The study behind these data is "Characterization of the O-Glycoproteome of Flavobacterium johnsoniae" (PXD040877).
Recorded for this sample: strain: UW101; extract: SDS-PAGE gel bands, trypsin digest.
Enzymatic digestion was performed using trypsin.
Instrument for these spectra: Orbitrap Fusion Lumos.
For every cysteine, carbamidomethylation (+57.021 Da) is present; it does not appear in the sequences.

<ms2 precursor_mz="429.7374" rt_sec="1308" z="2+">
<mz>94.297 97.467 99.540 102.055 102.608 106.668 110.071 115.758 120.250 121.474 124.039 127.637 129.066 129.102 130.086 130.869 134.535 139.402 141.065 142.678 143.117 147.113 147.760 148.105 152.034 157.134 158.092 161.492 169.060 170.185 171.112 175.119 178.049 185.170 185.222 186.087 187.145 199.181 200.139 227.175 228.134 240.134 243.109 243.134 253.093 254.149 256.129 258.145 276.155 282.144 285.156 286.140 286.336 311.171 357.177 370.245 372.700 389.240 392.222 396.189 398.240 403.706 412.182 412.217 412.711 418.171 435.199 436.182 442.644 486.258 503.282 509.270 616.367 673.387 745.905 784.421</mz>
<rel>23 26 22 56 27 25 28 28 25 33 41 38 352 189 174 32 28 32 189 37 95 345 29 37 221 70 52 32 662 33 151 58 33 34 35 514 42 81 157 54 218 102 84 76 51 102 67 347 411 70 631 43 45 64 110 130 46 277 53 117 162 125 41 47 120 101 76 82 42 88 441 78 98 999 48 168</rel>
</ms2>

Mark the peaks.
- y6, 673.387
- b2-17, 169.060
- int GIN, 285.156
- b2, 186.087
- y4, 503.282
- y2, 276.155
- y2-18, 258.145
- y1, 147.113
- y3, 389.240
- int IN, 228.134
- y1-18, 129.102
- y1-17, 130.086
- y7-17, 784.421
- int GINI, 398.240
- int IN-28, 200.139
- int GI, 171.112
- int NIE, 357.177
- y5, 616.367
- int GI-28, 143.117
- y4-17, 486.258
- b3, 243.109
- int IE, 243.134
- immonium E, 102.055
- y7-18^2+, 392.222
- a2, 158.092

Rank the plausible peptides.
1) GQGINIEK: firm, 99%

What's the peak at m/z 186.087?
The ion b2 accounts for m/z 186.087: the first 2 residues (GQ), charge 1+.

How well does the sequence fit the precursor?
Expected m/z 429.7376; deviation -0.5 ppm.